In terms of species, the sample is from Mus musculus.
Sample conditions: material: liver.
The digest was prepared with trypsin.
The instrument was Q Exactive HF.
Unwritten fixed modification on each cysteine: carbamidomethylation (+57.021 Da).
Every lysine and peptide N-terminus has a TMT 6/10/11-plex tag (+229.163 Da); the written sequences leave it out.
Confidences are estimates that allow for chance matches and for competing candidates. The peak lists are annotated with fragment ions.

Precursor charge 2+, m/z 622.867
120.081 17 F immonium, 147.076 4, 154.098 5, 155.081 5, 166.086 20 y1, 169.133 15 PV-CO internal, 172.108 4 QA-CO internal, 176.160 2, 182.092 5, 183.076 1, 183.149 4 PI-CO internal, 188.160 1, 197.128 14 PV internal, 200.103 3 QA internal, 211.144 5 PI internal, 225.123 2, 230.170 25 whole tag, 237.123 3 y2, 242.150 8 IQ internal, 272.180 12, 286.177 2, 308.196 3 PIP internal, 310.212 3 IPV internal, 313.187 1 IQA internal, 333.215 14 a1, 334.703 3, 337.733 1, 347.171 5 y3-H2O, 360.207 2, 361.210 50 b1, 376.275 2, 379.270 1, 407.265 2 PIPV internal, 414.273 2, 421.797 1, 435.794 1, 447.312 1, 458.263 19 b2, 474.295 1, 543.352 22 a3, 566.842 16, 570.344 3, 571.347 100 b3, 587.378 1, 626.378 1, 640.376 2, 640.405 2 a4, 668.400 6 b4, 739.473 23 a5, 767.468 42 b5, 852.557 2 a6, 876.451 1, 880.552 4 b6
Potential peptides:
  MPIPVIQAF	secure, 99%
Chemical formula: C57[13C]4H98N11[15N]O13S
Calculated monoisotopic mass: 1243.7202 Da
Protein match: Fumarate hydratase, mitochondrial (Fh, P97807)
Protein positions: 85-93
Peptide ends: one end was not made by the enzyme